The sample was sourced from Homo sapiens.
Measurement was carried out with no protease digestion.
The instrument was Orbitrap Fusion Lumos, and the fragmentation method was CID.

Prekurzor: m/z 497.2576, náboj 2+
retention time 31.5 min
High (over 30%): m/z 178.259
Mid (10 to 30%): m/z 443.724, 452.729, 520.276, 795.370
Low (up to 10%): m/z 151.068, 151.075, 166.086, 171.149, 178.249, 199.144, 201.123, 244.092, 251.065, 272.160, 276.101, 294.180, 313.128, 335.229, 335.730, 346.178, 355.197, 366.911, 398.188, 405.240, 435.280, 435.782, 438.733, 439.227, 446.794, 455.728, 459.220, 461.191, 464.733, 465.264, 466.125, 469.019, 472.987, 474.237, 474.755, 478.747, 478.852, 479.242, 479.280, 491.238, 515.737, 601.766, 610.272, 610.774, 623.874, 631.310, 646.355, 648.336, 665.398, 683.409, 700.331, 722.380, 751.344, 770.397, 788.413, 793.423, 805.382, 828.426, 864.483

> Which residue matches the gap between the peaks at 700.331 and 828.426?
The distance between the peaks is 128.095, which fits the residue mass of lysine (K), 128.095.

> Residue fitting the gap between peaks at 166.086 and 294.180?
Here the gap is 128.094, a match for lysine (K) with its residue mass of 128.095.

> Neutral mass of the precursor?
992.501 Da. Working: subtract the proton mass 1.00728 from the m/z, then multiply by 2.

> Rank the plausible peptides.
{"VVM[+15.9949]QPEKF": "very high"}

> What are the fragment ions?
166.086 [y1]; 171.149 [a2]; 199.144 [b2]; 294.180 [y2]; 346.178 [b3]; 355.197 [internal-PEK]; 398.188 [y6(2+)]; 474.237 [b4]; 520.276 [y4]; 631.310 [y5-NH3]; 648.336 [y5]; 700.331 [b6]; 795.370 [y6]; 828.426 [b7]

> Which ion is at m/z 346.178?
The peak at m/z 346.178 is assigned to b3, which represents the first 3 residues (VVM), charge 1+.

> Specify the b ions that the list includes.
b2, b3, b4, b6 and b7.

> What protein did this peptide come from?
Protein disulfide-isomerase A4 (PDIA4, P13667), residues 356 to 363.

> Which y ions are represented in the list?
y1, y2, y4, y5 and y6.